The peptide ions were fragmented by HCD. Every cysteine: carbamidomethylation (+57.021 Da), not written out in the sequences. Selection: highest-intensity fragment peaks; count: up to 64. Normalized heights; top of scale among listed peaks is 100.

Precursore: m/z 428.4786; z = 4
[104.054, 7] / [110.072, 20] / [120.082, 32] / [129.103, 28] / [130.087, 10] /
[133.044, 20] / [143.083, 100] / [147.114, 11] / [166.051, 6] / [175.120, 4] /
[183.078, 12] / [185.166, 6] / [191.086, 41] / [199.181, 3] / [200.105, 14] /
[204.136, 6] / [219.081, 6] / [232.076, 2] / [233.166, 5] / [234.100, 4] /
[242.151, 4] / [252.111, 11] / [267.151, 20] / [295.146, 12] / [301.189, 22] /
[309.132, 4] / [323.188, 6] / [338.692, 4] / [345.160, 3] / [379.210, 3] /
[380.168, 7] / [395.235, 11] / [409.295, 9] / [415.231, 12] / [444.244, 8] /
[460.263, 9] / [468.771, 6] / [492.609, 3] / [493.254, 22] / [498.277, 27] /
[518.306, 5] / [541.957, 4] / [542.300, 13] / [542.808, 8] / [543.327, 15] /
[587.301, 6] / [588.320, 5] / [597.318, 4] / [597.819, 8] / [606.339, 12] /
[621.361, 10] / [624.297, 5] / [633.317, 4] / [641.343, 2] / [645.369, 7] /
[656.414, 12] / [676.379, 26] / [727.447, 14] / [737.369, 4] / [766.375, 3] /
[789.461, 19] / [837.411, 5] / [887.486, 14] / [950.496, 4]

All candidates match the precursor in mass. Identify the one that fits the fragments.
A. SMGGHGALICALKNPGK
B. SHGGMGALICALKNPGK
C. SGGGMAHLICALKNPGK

Choice A, SMGGHGALICALKNPGK. In terms of matched b and y ions, the counts are 14 for A, 11 for B and 10 for C.

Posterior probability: 0.99
Peak annotations:
| m/z | ion |
|---|---|
| 104.054 | imm M |
| 110.072 | imm H |
| 129.103 | y1-H2O |
| 130.087 | y1-NH3 |
| 133.044 | imm C(cam) |
| 147.114 | y1 |
| 191.086 | a2 |
| 204.136 | y2 |
| 219.081 | b2 |
| 242.151 | internal GAL |
| 252.111 | internal GGH |
| 301.189 | y3 |
| 309.132 | internal GGHG |
| 345.160 | internal ICA |
| 379.210 | internal HGAL |
| 415.231 | y4 |
| 444.244 | y8(2+) |
| 460.263 | y13(3+) |
| 498.277 | y15(3+) |
| 541.957 | y16(3+) |
| 543.327 | y5 |
| 621.361 | y12(2+) |
| 656.414 | y6 |
| 727.447 | y7 |
| 887.486 | y8 |